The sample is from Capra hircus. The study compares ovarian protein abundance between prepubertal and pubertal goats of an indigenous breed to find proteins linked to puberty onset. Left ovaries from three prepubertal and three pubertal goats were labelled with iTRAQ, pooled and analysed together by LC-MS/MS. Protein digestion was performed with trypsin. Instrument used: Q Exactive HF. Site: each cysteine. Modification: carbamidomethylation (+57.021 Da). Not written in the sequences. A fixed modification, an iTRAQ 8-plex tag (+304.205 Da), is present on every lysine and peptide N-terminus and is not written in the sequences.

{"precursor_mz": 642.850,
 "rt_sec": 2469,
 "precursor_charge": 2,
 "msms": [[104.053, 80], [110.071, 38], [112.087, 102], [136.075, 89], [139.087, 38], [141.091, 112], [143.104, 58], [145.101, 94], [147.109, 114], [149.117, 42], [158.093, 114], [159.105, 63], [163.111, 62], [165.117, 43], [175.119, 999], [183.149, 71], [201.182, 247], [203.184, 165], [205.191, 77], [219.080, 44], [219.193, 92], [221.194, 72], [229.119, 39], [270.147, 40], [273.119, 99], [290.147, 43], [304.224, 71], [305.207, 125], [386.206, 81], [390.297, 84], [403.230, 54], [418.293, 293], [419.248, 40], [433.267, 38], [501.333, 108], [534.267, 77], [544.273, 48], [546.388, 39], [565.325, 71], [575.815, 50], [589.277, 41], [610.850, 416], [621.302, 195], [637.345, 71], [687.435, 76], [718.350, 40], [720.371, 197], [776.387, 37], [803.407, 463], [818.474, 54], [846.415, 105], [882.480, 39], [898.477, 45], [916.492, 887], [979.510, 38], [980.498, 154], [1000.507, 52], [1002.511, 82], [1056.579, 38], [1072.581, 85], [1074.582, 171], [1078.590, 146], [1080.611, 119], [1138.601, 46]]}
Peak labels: 104.053 imm. M, 112.087 imm. R-NH3, 158.093 y1-NH3, 175.119 y1, 273.119 y2-NH3, 290.147 y2, 386.206 y3-NH3, 390.297 a1, 403.230 y3, 418.293 b1, 501.333 b2-CH4SO, 534.267 y4, 565.325 b2, 610.850 prec-CH4SO^2, 621.302 y5, 687.435 b4-CH4SO, 720.371 y6, 803.407 y7-CH4SO, 818.474 b5-CH4SO, 882.480 b5
Leading candidate: LM(+15.99)VSMLDR
P(correct): 0.99
Calculated mass: 1283.6884 Da; Bond coverage: 7 of 7; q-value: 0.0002; From protein: Sorcin (SRI, A0A452EQM0); Residues the ladder does not order: none